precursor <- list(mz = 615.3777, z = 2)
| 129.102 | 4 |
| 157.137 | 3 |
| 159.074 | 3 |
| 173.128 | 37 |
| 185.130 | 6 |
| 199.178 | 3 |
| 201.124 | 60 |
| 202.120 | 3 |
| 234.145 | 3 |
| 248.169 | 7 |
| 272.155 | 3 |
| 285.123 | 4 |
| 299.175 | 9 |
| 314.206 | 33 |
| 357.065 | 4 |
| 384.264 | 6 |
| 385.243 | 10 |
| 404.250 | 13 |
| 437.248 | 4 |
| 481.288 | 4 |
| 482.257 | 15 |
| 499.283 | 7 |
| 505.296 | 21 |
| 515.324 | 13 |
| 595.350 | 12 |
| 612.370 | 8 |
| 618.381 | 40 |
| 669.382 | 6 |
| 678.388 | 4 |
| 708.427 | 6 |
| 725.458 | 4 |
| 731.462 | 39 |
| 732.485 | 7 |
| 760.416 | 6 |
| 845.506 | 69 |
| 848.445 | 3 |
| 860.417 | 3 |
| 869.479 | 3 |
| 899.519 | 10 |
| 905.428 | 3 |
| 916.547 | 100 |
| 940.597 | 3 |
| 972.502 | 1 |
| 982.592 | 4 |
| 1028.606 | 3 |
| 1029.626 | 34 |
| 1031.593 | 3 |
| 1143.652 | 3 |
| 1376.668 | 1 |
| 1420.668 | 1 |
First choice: SLIANLITGVTK, probability 0.99
PTMs: none
Calculated monoisotopic mass: 1228.7391 Da
Intensity explained: 81%
Bonds covered: 8 of 11
Observed mass: 1228.741 Da
Assignments: [(129.102, "y1-H2O"), (173.128, "a2"), (185.130, "int. IA"), (201.124, "b2"), (314.206, "b3"), (385.243, "b4"), (404.250, "y4"), (482.257, "b5-NH3"), (499.283, "b5"), (505.296, "y5"), (595.350, "b6-NH3"), (612.370, "b6"), (618.381, "y6"), (708.427, "b7-NH3"), (725.458, "b7"), (731.462, "y7"), (845.506, "y8"), (899.519, "y9-NH3"), (916.547, "y9"), (982.592, "b10"), (1029.626, "y10")]

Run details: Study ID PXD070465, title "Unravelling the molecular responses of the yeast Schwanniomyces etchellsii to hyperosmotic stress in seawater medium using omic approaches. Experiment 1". Experimental condition: organism: Schwanniomyces etchellsii; strain: CECT 11406; material: yeast cells. Digest: trypsin. The instrument used was TripleTOF 6600+.